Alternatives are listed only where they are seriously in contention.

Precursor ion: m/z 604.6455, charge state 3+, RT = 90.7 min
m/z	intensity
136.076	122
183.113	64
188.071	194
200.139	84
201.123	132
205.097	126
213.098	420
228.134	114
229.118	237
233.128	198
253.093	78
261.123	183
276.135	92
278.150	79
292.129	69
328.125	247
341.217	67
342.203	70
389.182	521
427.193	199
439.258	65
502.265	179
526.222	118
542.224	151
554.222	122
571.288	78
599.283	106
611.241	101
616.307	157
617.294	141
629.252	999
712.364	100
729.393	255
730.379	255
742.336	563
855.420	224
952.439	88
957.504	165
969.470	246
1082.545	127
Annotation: {"213.10": "y2", "328.13": "y3", "427.19": "y4", "542.22": "y5", "629.25": "y6", "742.34": "y7", "855.42": "y8", "969.47": "y9", "1082.55": "y10", "229.12": "b2", "342.20": "b3", "439.26": "b4", "730.38": "b6", "957.50": "b8", "205.10": "y4-H2O 2+", "611.24": "y6-H2O", "952.44": "y9-NH3", "712.36": "b6-H2O", "201.12": "a2", "200.14": "int IN-CO", "228.13": "int IN", "233.13": "int PY-CO", "253.09": "int DH", "261.12": "int PY", "292.13": "int YQ", "341.22": "int INL", "389.18": "int PYQ", "502.27": "int IPYQ", "616.31": "int PYQIN", "729.39": "int PYQINL", "136.08": "immonium Y"}
Proposed sequence: LDIPYQINLLSDVDHG
Assignment confidence: 0.99
Modifications: none; Elemental formula: C81H126N20O27; Precursor mass error: +2.5 ppm; Explained intensity: 87%; Bond coverage: 12 of 15; Protein: Dienelactone hydrolase domain-containing protein (SMACR_09573, A0A8S8Z9P7); Measured neutral mass: 1810.915 Da; Termini: one end was not made by the enzyme

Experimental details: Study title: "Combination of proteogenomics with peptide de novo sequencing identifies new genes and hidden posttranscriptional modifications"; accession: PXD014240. Organism: Sordaria macrospora. Recorded for this sample: strain: R19027 (wild type); genotype: wild type; genome: PRJNA391581; material: mycelium; time: 7 days; medium: BMM liquid medium; method: trypsin digestion, pH 8. Proteins were subjected to digestion with trypsin.